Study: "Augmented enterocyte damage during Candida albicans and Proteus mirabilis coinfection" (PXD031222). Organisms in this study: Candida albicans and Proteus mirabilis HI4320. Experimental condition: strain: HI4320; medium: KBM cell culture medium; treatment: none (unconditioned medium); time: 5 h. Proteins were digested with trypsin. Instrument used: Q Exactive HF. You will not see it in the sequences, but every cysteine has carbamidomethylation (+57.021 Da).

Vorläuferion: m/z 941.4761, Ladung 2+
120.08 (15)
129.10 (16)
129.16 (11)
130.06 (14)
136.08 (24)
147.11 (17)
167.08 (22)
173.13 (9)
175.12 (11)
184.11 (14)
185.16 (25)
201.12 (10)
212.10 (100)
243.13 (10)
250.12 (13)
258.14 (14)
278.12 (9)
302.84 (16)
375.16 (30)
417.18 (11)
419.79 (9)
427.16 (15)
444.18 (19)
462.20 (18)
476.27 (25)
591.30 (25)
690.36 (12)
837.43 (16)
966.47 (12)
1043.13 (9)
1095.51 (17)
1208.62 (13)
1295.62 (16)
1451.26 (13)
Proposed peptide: LVPNYSIEEFVDSLEK (prob. 0.99)
Modifications: none | Elemental formula: C86H132N18O29 | Bond coverage: 9 of 15 | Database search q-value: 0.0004 | Observed mass: 1880.938 Da | Residues the ladder does not order: L1-Y5, S13-E15
Fragment annotation: 147.11 = y1 | 476.27 = y4 | 591.30 = y5 | 690.36 = y6 | 837.43 = y7 | 966.47 = y8 | 1095.51 = y9 | 1208.62 = y10 | 1295.62 = y11 | 129.10 = y1-H2O | 258.14 = y2-H2O | 185.16 = a2 | 375.16 = internal PNY | 462.20 = internal PNYS | 120.08 = immonium F | 136.08 = immonium Y